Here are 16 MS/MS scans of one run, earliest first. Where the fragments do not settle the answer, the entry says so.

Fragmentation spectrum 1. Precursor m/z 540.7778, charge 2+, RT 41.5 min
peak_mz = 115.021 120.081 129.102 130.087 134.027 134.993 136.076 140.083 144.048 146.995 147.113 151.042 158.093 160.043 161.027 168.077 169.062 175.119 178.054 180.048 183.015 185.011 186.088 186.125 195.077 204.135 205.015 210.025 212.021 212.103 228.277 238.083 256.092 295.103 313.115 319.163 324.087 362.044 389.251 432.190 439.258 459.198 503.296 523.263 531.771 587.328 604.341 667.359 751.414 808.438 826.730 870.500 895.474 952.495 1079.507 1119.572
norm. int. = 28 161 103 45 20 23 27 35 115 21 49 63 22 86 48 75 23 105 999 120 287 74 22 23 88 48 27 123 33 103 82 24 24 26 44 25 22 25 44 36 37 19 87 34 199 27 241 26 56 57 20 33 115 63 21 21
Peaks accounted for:
175.119  y1
389.251  y3
503.296  y4
604.341  y5
751.414  y6
808.438  y7
895.474  y8
952.495  y9
186.088  b2
168.077  b2-H2O
169.062  b2-NH3
256.092  b3-NH3
313.115  b4-NH3
459.198  b5-H2O
158.093  a2
531.771  precursor-H2O++
120.081  imm F
Possible sequences:
  QGSGFTNTLR (99%)
Explained intensity: 31% | Observed mass: 1079.541 Da | Order not shown by the fragments: T8-L9

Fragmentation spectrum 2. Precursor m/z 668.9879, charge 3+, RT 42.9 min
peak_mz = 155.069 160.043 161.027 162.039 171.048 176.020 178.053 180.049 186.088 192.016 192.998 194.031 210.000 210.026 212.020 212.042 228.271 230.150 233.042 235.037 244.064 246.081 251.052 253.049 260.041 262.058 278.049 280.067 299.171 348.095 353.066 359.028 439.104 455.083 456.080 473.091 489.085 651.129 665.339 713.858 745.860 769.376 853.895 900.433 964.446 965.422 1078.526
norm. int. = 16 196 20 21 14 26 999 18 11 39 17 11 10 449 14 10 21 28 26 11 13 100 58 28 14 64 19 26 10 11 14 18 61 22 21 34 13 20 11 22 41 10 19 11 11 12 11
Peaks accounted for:
964.446  y7
745.860  y12++
853.895  y14++
299.171  b3
900.433  y7-CH4SO
713.858  y12-CH4SO++
Possible sequences:
  LGQSEPTSLQHNM[Oxidation]EVYR (60%)
Observed mass: 2003.942 Da

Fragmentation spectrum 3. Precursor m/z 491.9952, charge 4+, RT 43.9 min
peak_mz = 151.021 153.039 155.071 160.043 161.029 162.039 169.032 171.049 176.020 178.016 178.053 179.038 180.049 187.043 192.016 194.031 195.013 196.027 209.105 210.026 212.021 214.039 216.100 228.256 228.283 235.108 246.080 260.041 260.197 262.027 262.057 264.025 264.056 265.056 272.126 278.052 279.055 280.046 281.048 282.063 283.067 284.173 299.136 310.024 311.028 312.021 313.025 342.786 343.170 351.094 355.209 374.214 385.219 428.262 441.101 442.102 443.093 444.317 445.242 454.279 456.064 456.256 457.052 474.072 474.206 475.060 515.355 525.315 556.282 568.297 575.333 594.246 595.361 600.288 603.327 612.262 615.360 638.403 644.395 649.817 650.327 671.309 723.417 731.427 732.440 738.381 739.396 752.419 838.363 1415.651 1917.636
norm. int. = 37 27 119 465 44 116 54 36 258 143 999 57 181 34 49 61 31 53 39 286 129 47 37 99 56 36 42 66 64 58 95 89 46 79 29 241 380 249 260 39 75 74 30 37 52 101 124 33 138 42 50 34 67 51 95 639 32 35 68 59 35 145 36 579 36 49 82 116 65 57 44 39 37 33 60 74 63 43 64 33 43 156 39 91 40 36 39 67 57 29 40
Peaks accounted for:
374.214  y3
615.360  y5
752.419  y6
445.242  y7++
600.288  y9++
343.170  b3
456.256  b4
603.327  b5
428.262  a4
575.333  a5
Possible sequences:
  RGELFYYM[Oxidation]HHQIQAR (90%)
Explained intensity: 7% | Observed mass: 1963.952 Da | Order not shown by the fragments: R1-E3, Y7-M8, Q11-I12, Q13-R15

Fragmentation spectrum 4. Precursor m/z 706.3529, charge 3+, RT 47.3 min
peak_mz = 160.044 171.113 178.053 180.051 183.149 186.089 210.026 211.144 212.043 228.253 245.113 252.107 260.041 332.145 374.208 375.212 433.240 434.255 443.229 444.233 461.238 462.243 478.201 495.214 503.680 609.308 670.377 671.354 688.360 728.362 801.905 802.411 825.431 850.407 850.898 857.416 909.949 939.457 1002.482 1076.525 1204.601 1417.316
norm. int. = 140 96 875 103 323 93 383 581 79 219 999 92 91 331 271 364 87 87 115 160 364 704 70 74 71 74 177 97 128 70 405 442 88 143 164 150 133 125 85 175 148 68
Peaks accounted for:
825.431  y6
939.457  y7
1076.525  y8
1204.601  y9
801.905  y13++
909.949  y15++
1002.482  y17++
171.113  b2
461.238  y7-H2O++
857.416  y14-H2O++
802.411  y13++ isotope
Possible sequences:
  LGQSEPTSLQHNMEVYRK (90%)
Explained intensity: 23% | Observed mass: 2116.037 Da | Order not shown by the fragments: S4-E5, P6-L9, M13-K18

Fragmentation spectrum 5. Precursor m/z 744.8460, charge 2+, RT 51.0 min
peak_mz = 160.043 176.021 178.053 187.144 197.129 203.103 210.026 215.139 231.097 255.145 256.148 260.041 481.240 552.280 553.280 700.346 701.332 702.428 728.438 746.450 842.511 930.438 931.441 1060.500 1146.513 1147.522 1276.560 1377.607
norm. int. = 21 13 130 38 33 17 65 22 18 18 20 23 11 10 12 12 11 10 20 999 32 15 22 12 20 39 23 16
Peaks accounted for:
481.240  y4
552.280  y5
215.139  b2
197.129  b2-H2O
187.144  a2
Possible sequences:
  ITESETEFANGYK (90%)
Explained intensity: 7% | Observed mass: 1487.677 Da | Order not shown by the fragments: I1-T2, E3-F8, N10-K13

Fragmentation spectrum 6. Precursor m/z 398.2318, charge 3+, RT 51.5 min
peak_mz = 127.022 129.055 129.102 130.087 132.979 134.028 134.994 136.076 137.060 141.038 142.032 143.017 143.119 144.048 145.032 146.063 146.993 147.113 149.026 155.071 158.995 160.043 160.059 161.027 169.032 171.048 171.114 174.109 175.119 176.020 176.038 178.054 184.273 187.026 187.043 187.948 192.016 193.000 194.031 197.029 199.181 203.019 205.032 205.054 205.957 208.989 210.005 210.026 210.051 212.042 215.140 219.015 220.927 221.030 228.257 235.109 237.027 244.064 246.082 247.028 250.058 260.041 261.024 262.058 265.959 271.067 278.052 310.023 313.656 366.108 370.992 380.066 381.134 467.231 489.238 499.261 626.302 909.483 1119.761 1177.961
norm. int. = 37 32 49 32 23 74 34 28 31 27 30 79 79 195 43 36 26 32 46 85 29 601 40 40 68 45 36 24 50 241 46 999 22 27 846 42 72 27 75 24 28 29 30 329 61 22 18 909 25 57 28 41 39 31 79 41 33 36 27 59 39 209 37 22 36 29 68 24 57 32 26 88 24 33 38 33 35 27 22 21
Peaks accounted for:
175.119  y1
489.238  y4
626.302  y5
313.656  y5++
909.483  y8
171.114  b2
143.119  a2
Possible sequences:
  LGIAVIHGEQR (90%)
Explained intensity: 4% | Observed mass: 1191.674 Da | Order not shown by the fragments: L1-G2, A4-I6, G8-Q10

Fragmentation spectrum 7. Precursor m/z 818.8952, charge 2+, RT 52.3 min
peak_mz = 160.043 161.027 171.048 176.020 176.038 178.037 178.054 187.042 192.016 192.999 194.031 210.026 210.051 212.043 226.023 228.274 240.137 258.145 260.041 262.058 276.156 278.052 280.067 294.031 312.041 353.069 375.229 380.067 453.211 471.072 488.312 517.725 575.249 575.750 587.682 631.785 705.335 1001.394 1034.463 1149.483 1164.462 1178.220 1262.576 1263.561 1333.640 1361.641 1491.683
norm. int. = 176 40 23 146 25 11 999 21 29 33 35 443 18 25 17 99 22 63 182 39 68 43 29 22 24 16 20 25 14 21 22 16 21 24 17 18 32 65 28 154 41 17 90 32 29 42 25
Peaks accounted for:
276.156  y2
375.229  y3
488.312  y4
705.335  b6
453.211  b8++
1034.463  b9
517.725  b9++
1149.483  b10
575.249  b10++
1262.576  b11
631.785  b11++
1361.641  b12
258.145  y2-H2O
1333.640  a12
575.750  b10++ isotope
Possible sequences:
  GRFTQDEAEDLVEK (90%)
Explained intensity: 19% | Observed mass: 1635.776 Da | Order not shown by the fragments: G1-D6, E7-A8, E13-K14

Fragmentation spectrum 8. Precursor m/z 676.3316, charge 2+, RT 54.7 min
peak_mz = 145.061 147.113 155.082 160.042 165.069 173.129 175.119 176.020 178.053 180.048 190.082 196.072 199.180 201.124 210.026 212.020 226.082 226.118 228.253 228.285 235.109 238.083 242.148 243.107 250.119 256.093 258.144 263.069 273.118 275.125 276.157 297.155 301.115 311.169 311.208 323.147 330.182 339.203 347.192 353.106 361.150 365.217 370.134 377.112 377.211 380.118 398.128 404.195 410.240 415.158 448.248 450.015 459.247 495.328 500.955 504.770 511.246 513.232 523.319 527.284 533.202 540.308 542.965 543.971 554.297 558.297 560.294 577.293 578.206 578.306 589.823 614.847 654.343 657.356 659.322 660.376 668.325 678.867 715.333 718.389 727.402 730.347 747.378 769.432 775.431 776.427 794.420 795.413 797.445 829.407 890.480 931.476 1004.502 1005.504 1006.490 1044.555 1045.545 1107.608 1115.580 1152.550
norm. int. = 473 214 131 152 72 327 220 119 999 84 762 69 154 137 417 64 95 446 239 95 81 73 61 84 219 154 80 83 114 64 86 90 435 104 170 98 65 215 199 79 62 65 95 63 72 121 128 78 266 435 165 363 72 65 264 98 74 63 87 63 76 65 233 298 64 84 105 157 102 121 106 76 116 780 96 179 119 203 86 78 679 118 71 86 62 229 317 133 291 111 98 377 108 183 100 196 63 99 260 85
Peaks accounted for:
175.119  y1
377.211  y3
448.248  y4
577.293  y5
775.431  y7
1004.502  y9
201.124  b2
513.232  b5-CH4SO
173.129  a2
Possible sequences:
  SLM[Oxidation]DNVVEATTR (90%)
Explained intensity: 8% | Observed mass: 1350.649 Da | Order not shown by the fragments: S1-L2, D4-N5

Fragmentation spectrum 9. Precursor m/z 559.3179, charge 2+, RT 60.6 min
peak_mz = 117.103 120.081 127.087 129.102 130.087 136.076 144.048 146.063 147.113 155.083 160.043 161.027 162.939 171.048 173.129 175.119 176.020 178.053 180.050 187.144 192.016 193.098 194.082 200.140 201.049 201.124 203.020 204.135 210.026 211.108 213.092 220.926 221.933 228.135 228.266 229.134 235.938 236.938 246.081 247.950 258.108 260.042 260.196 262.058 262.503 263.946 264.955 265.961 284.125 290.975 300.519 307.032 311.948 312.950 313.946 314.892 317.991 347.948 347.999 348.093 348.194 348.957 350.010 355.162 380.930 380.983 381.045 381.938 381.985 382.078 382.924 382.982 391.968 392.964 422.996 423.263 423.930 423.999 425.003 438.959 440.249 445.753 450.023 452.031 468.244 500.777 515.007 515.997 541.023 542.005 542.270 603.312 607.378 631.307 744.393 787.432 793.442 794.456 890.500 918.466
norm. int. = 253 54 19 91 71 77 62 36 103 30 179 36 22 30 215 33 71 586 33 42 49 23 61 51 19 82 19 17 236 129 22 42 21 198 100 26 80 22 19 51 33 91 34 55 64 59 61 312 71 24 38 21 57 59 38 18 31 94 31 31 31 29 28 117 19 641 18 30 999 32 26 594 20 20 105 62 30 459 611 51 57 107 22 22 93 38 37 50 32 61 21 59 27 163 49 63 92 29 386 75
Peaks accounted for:
147.113  y1
260.196  y2
423.263  y3
607.378  y5
793.442  y7
890.500  y8
445.753  y8++
228.135  b2
129.102  y1-H2O
130.087  y1-NH3
500.777  y9-H2O++
211.108  b2-NH3
200.140  a2
136.076  imm Y
Possible sequences:
  VQPGEALYIK (90%)
Explained intensity: 15% | Observed mass: 1116.621 Da | Order not shown by the fragments: V1-Q2, G4-E5, A6-L7

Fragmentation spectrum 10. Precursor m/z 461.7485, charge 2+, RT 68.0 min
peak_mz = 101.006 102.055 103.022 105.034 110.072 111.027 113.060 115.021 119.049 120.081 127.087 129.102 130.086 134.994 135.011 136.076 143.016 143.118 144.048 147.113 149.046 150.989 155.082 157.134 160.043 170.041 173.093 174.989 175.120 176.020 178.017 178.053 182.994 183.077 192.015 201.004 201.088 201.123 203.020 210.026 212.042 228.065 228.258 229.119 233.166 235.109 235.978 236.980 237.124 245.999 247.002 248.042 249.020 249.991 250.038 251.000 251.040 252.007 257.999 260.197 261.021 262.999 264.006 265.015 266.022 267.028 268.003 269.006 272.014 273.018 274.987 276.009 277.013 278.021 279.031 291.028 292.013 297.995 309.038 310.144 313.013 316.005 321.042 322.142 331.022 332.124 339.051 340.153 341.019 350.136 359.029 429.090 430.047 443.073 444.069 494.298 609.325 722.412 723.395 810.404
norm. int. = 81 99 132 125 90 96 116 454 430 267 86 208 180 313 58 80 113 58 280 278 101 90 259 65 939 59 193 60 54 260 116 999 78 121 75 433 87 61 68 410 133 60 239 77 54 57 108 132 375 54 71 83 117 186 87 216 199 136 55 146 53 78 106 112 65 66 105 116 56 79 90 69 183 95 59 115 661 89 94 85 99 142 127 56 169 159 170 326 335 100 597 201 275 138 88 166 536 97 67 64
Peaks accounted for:
147.113  y1
260.197  y2
494.298  y4
609.325  y5
722.412  y6
201.088  b2
129.102  y1-H2O
130.086  y1-NH3
183.077  b2-H2O
102.055  a1
173.093  a2
120.081  imm F
Possible sequences:
  EAIDSFIK (90%)
Explained intensity: 14% | Observed mass: 921.482 Da | Order not shown by the fragments: E1-A2, S5-F6

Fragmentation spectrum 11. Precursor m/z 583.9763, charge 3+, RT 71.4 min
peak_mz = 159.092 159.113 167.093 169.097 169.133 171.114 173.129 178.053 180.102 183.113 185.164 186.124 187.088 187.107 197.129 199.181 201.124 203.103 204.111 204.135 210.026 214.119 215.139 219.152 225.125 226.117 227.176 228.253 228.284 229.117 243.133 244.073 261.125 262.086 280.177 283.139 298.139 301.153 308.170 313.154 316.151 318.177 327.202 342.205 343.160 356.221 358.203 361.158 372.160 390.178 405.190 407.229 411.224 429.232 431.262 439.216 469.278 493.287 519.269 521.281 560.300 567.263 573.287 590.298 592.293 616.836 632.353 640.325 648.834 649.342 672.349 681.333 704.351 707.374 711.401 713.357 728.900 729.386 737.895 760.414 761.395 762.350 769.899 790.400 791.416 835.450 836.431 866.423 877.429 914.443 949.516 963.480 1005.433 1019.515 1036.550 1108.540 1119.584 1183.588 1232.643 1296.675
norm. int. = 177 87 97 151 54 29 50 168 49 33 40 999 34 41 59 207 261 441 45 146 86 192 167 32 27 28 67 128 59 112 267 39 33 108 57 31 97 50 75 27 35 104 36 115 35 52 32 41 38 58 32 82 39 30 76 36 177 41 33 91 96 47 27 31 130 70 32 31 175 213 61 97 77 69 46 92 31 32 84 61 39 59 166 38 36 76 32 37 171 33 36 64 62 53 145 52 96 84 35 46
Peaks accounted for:
407.229  y3
567.263  y4
877.429  y7
439.216  y7++
790.400  y13++
171.114  b2
519.269  b5
632.353  b6
760.414  b7
672.349  b12++
308.170  b6-NH3++
Possible sequences:
  LGPNHLQLPVNC[Carbamidomethyl]PYK (90%)
Explained intensity: 7% | Observed mass: 1748.907 Da | Order not shown by the fragments: L1-G2, P3-H5, P9-N11, P13-K15

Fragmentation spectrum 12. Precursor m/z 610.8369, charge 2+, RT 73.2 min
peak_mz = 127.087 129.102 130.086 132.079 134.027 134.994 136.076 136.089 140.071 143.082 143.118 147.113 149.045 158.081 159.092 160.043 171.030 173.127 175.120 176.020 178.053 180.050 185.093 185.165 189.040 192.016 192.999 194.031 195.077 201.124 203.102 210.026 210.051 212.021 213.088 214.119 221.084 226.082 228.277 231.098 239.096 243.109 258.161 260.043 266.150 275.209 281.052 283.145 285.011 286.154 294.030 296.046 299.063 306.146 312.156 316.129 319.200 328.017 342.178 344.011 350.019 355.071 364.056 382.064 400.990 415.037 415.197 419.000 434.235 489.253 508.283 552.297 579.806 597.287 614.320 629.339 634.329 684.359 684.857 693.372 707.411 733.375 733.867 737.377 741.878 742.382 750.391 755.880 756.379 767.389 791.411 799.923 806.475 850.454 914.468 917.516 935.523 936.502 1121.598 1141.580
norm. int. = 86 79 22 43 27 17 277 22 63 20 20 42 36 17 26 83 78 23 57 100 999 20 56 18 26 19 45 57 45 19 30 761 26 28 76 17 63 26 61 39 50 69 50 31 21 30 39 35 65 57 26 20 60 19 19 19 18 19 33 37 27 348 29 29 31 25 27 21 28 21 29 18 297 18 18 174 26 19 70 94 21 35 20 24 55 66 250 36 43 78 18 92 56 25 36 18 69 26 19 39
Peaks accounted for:
147.113  y1
275.209  y2
707.411  y6
806.475  y7
935.523  y8
1121.598  y9
286.154  b2
415.197  b3
129.102  y1-H2O
130.086  y1-NH3
917.516  y8-H2O
552.297  y9-H2O++
258.161  a2
159.092  imm W
Possible sequences:
  VWEVFIGDKK (90%)
Explained intensity: 8% | Observed mass: 1219.659 Da | Order not shown by the fragments: F5-D8

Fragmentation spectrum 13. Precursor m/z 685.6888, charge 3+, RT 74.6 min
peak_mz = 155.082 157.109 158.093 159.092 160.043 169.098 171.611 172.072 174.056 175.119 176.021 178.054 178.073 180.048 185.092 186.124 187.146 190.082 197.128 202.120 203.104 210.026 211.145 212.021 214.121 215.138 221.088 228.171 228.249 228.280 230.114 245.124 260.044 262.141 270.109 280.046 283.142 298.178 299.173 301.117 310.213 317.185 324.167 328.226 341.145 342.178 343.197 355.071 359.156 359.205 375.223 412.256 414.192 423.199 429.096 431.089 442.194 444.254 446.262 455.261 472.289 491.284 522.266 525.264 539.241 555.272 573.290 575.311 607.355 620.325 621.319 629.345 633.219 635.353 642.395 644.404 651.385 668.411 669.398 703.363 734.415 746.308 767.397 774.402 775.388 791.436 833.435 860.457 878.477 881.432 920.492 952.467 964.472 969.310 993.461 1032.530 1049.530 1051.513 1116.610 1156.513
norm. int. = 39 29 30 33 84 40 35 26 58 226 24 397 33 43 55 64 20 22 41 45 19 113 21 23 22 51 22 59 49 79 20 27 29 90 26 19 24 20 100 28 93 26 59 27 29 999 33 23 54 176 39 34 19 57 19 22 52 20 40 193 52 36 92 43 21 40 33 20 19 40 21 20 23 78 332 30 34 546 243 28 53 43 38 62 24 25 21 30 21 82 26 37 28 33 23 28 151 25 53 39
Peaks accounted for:
491.284  y5
620.325  y6
767.397  y7
881.432  y8
952.467  y9
1049.530  y10
525.264  y10++
423.199  b4
522.266  b5
635.353  b6
734.415  b7
791.436  b8
878.477  b9
228.171  y2-H2O
860.457  b9-H2O
607.355  a6
Possible sequences:
  GDLHVLVGSQPANFETGSVK (90%)
Explained intensity: 13% | Observed mass: 2054.045 Da | Order not shown by the fragments: G1-H4, T16-K20

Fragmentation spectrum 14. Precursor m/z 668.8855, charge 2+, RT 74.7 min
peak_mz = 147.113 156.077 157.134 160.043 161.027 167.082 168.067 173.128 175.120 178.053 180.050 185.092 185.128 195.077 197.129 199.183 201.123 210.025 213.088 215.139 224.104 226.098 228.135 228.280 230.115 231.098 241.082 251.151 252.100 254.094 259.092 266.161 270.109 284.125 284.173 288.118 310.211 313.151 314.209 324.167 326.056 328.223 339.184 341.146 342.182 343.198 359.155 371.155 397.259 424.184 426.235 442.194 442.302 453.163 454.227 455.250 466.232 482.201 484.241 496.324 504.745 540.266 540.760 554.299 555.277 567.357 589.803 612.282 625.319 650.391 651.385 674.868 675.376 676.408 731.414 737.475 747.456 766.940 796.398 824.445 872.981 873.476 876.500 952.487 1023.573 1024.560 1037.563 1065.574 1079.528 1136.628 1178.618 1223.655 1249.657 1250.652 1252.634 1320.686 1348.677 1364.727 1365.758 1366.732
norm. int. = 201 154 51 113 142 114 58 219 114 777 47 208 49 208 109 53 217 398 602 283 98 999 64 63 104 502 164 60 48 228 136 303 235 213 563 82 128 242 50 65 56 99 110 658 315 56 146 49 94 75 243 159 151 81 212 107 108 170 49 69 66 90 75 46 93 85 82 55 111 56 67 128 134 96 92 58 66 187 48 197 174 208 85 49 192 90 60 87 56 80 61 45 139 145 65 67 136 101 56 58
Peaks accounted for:
147.113  y1
442.302  y4
676.408  y6
747.456  y7
876.500  y8
1023.573  y9
1136.628  y10
201.123  b2
314.209  b3
328.223  y3-NH3
173.128  a2
Possible sequences:
  SLIFEAPHPVVK (90%)
Explained intensity: 10% | Observed mass: 1335.756 Da | Order not shown by the fragments: S1-L2, P7-H8, P9-V11

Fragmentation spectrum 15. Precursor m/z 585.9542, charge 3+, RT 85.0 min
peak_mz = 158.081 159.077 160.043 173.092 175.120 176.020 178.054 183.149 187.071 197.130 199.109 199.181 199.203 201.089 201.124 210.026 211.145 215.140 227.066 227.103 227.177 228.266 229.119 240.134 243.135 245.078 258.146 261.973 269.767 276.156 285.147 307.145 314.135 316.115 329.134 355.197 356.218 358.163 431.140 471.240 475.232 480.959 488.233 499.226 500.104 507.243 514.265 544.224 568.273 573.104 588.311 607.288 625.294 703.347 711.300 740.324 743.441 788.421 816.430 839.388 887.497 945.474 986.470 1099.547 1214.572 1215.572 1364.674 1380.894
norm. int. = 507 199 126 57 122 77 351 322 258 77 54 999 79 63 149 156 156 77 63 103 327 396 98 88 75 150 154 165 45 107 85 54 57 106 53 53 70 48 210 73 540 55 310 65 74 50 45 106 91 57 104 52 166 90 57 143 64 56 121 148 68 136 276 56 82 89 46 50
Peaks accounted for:
276.156  y2
488.233  y4
625.294  y5
740.324  y6
839.388  y7
986.470  y8
1099.547  y9
1214.572  y10
227.177  b2
258.146  y2-H2O
607.288  y5-H2O
199.181  a2
316.115  internal-DAE
358.163  internal-EDI
431.140  internal-DAED
1215.572  y10 isotope
Possible sequences:
  LLDAEDIFVDHPDEK (99%)
Explained intensity: 34% | Observed mass: 1754.841 Da | Order not shown by the fragments: D3-E5, P12-D13, E14-K15

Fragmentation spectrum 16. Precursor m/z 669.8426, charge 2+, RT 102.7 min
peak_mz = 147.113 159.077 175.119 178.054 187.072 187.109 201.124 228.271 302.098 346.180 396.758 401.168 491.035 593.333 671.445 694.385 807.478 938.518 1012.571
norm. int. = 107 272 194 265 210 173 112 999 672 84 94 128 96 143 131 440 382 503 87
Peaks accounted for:
175.119  y1
593.333  y5
694.385  y6
807.478  y7
938.518  y8
187.072  b2
302.098  b3
401.168  b4
159.077  a2
201.124  internal-SL
346.180  internal-MIT
Possible sequences:
  DADVMITFASLR (99%)
Explained intensity: 62% | Observed mass: 1337.671 Da | Order not shown by the fragments: D1-A2, F8-L11

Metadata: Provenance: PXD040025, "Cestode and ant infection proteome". Source organism: Temnothorax nylanderi. The study asks how the cestode Anomotaenia brevis changes its ant intermediate host Temnothorax nylanderi, which lives longer and changes behaviour and colour when infected. Haemolymph proteomes of infected ants and uninfected ants were compared to find parasite-secreted proteins and shifts in host proteins. Proteins were digested with trypsin. The measurements used Q Exactive HF as the mass spectrometer and HCD for fragmentation.